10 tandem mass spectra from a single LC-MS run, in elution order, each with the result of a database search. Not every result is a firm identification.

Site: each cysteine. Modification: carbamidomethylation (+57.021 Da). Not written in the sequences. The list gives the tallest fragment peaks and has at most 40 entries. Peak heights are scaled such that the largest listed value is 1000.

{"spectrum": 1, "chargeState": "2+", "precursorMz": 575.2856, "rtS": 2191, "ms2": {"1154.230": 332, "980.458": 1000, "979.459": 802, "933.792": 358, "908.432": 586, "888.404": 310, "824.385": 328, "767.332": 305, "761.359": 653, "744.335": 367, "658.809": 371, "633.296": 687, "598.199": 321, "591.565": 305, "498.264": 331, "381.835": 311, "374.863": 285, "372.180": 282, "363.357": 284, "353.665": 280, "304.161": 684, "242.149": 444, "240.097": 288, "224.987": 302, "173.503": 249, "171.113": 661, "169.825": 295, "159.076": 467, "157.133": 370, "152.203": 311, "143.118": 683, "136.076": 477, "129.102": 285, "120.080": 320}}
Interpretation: AVAFQNSQT(fo)R - 0.70; else AVAFQNS(fo)QTR - 0.15
Ion assignments under the best match: 304.161 is y2, 633.296 is y5, 761.359 is y6, 908.432 is y7, 979.459 is y8, 171.113 is b2, 242.149 is b3, 744.335 is y6-NH3, 372.180 is y6-H2O++, 143.118 is a2, 120.080 is imm. F

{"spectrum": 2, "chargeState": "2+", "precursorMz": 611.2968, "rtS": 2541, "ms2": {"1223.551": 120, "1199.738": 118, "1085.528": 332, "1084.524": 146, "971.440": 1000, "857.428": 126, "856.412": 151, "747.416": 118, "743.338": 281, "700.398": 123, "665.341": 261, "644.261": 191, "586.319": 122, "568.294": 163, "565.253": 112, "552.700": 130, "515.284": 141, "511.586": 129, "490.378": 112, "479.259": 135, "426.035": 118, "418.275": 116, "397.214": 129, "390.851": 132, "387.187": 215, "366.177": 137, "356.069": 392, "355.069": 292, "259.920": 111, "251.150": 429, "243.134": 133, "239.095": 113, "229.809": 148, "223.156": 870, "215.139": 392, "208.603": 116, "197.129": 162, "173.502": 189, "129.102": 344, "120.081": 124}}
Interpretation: HIDLVEGD(-h2o)EGR - 0.70; else HIDLVEGDE(-h2o)GR - 0.10; else HIDLVE(-h2o)GDEGR - 0.10
Ion assignments under the best match: 644.261 is y6, 856.412 is y8, 971.440 is y9, 1084.524 is y10, 251.150 is b2, 366.177 is b3, 479.259 is b4, 223.156 is a2

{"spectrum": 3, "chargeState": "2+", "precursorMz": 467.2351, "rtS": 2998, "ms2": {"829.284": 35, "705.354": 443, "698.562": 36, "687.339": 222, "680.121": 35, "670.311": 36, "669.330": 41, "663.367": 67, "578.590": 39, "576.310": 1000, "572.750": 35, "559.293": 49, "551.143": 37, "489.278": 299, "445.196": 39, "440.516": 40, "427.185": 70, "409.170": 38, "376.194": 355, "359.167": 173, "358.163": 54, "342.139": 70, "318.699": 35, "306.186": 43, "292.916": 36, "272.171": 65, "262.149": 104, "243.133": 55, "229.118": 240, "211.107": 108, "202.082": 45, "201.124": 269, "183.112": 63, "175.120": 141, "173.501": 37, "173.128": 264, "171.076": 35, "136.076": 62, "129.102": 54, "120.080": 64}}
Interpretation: (fo)-SLESINSR - 0.85
Formula: C37H64N12O16
Precursor mass error: -0.7 ppm
Ion assignments: 175.120 is y1, 262.149 is y2, 376.194 is y3, 489.278 is y4, 576.310 is y5, 705.354 is y6, 229.118 is b2, 358.163 is b3, 445.196 is b4, 359.167 is y3-NH3, 687.339 is y6-H2O, 211.107 is b2-H2O, 427.185 is b4-H2O, 201.124 is a2, 202.082 is internal-NS, 243.133 is internal-LE

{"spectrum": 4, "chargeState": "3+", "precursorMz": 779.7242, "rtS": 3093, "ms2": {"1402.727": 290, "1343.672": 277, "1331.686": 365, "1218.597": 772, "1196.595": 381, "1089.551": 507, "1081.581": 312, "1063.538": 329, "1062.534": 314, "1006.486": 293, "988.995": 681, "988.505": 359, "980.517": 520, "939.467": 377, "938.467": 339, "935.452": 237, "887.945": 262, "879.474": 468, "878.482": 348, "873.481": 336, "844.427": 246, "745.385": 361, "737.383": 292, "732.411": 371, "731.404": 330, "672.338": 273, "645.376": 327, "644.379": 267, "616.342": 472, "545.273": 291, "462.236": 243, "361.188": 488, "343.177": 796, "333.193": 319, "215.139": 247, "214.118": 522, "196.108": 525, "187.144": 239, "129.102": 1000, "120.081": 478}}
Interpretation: (fo)-GKFTTSDVAAIETDKEGVQNAK - 0.90
Formula: C99H161N27O38
Precursor mass error: +0.5 ppm
Ion assignments: 616.342 is y6, 745.385 is y7, 873.481 is y8, 988.505 is y9, 1089.551 is y10, 545.273 is y10++, 1218.597 is y11, 1331.686 is y12, 1402.727 is y13, 737.383 is y14++, 844.427 is y16++, 887.945 is y17++, 938.467 is y18++, 988.995 is y19++, 1062.534 is y20++, 214.118 is b2, 361.188 is b3, 462.236 is b4, 935.452 is b9, 1006.486 is b10, 939.467 is b18++, 129.102 is y1-H2O, 196.108 is b2-H2O, 343.177 is b3-H2O, 333.193 is a3, 120.081 is imm. F

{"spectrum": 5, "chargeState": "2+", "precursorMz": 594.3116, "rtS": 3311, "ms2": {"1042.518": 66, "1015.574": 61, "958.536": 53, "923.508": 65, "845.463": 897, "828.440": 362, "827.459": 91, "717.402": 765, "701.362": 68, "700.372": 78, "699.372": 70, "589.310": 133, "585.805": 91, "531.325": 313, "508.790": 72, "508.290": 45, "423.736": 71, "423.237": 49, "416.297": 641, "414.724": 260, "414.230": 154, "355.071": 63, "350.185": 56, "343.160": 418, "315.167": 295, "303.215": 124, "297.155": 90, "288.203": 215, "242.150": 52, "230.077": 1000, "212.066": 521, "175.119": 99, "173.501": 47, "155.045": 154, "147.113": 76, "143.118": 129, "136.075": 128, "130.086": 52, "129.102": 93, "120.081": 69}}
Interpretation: (fo)-GSGIQWDLRK - 0.90
Formula: C52H82N16O16
Precursor mass error: -0.7 ppm
Ion assignments: 147.113 is y1, 303.215 is y2, 416.297 is y3, 531.325 is y4, 717.402 is y5, 845.463 is y6, 423.237 is y6++, 958.536 is y7, 1015.574 is y8, 508.290 is y8++, 230.077 is b3, 343.160 is b4, 129.102 is y1-H2O, 130.086 is y1-NH3, 700.372 is y5-NH3, 827.459 is y6-H2O, 828.440 is y6-NH3, 414.230 is y6-H2O++, 414.724 is y6-NH3++, 155.045 is b2-H2O, 212.066 is b3-H2O, 315.167 is a4, 585.805 is parent-NH3++, 242.150 is internal-IQ

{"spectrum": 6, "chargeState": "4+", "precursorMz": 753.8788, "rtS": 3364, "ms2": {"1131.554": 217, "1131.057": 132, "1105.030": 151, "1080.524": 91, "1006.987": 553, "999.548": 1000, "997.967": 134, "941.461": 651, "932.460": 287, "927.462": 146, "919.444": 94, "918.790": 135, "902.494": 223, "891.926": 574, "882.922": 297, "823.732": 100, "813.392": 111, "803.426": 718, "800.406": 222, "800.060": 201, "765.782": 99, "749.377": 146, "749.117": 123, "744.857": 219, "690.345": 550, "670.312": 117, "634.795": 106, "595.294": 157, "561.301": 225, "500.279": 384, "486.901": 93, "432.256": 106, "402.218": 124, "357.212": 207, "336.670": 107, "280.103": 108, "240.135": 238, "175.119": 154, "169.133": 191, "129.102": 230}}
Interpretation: EKVWAHYEERPVEEVMPVLEEKER isolated at M+1 - 0.99
Formula: C134H207N35O42S
Ion assignments: 175.119 is y1, 432.256 is y3, 561.301 is y4, 690.345 is y5, 803.426 is y6, 402.218 is y6++, 902.494 is y7, 999.548 is y8, 500.279 is y8++, 1131.057 is y18++, 800.060 is y19+++, 823.732 is y20+++, 918.790 is y22+++, 357.212 is b3, 891.926 is b14++, 941.461 is b15++, 1006.987 is b16++, 1105.030 is b18++, 336.670 is y5-H2O++, 240.135 is b2-H2O, 882.922 is b14-H2O++, 932.460 is b15-H2O++, 997.967 is b16-H2O++, 749.117 is parent-H2O++++, 749.377 is parent-NH3++++, 1131.554 is y18++ isotope

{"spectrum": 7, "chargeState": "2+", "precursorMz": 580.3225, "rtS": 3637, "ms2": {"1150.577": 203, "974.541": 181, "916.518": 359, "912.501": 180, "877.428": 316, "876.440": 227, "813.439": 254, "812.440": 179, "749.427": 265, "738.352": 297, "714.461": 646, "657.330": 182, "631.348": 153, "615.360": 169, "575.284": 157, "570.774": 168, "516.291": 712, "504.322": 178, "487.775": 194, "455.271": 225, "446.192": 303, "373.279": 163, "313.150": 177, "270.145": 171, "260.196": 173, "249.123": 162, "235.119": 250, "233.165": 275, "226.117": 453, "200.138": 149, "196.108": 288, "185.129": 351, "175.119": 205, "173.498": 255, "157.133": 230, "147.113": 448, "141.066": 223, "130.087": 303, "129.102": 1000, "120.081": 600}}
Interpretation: (fo)-SKSDPIMLLK - 0.90
Formula: C51H90N12O16S
Precursor mass error: -1.2 ppm
Ion assignments: 147.113 is y1, 260.196 is y2, 373.279 is y3, 504.322 is y4, 714.461 is y6, 916.518 is y8, 446.192 is b4, 129.102 is y1-H2O, 130.087 is y1-NH3, 226.117 is b2-H2O, 313.150 is b3-H2O, 455.271 is internal-PIML

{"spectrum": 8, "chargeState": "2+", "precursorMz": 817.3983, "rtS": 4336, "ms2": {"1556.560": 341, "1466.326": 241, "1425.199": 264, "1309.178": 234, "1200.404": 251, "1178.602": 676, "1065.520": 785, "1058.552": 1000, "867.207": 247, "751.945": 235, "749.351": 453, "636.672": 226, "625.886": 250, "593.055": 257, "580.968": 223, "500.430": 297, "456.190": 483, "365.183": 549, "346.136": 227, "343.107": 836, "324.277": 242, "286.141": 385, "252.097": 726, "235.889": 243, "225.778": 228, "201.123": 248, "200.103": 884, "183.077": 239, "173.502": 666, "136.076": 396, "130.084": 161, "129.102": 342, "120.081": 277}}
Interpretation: (fo)-GPCIIYNEDNGIIK - 0.35
Ion assignments: 1065.520 is y9, 1178.602 is y10, 183.077 is b2, 343.107 is b3, 456.190 is b4, 129.102 is y1-H2O, 130.084 is y1-NH3, 136.076 is imm. Y

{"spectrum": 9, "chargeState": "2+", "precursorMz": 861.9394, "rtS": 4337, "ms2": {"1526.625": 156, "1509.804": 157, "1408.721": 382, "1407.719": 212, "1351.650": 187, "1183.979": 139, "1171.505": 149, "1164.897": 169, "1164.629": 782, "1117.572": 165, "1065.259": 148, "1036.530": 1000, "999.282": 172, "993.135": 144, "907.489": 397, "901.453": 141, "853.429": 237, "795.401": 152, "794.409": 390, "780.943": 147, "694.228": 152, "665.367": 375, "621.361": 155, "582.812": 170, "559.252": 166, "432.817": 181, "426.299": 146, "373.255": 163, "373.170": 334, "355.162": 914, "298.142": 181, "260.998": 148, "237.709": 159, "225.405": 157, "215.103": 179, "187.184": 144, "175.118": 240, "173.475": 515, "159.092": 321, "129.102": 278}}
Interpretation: (fo)-SVTGWKEIEYEVVR - 0.85
Formula: C78H119N19O25
Precursor mass error: +1.0 ppm
Ion assignments: 175.118 is y1, 373.255 is y3, 665.367 is y5, 794.409 is y6, 907.489 is y7, 1036.530 is y8, 1164.629 is y9, 582.812 is y9++, 1407.719 is y11, 215.103 is b2, 373.170 is b4, 559.252 is b5, 298.142 is b3-H2O, 355.162 is b4-H2O, 853.429 is parent-NH3++, 159.092 is imm. W

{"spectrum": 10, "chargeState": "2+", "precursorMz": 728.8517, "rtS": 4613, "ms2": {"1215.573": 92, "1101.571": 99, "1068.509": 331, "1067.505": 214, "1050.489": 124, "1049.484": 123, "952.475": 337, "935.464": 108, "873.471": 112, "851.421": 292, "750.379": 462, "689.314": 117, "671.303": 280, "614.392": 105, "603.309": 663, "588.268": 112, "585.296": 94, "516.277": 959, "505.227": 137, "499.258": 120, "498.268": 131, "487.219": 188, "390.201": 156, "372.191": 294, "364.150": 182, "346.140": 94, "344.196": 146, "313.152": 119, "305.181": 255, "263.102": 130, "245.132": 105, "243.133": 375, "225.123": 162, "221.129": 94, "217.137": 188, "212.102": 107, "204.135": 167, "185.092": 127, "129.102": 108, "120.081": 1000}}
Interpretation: (fo)-LTFDTTFSPNTGK - 0.90
Formula: C65H97N15O23
Precursor mass error: +0.5 ppm
Ion assignments: 204.135 is y2, 305.181 is y3, 516.277 is y5, 603.309 is y6, 750.379 is y7, 851.421 is y8, 952.475 is y9, 1067.505 is y10, 243.133 is b2, 390.201 is b3, 505.227 is b4, 129.102 is y1-H2O, 498.268 is y5-H2O, 499.258 is y5-NH3, 585.296 is y6-H2O, 1049.484 is y10-H2O, 225.123 is b2-H2O, 372.191 is b3-H2O, 487.219 is b4-H2O, 588.268 is b5-H2O, 689.314 is b6-H2O, 185.092 is internal-SP, 212.102 is internal-PN, 263.102 is internal-FD, 313.152 is internal-PNT, 346.140 is internal-TFD-H2O, 364.150 is internal-TFD, 120.081 is imm. F, 1050.489 is y10-H2O isotope

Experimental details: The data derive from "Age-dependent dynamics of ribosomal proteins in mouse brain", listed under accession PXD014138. The analysed material came from Mus musculus. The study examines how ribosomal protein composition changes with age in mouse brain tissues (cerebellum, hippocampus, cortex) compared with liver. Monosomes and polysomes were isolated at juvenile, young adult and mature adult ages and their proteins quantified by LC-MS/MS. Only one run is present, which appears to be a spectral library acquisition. The sample: strain: CD-1 IGS. Peptides were produced with trypsin as the protease. Instrument: Orbitrap Fusion.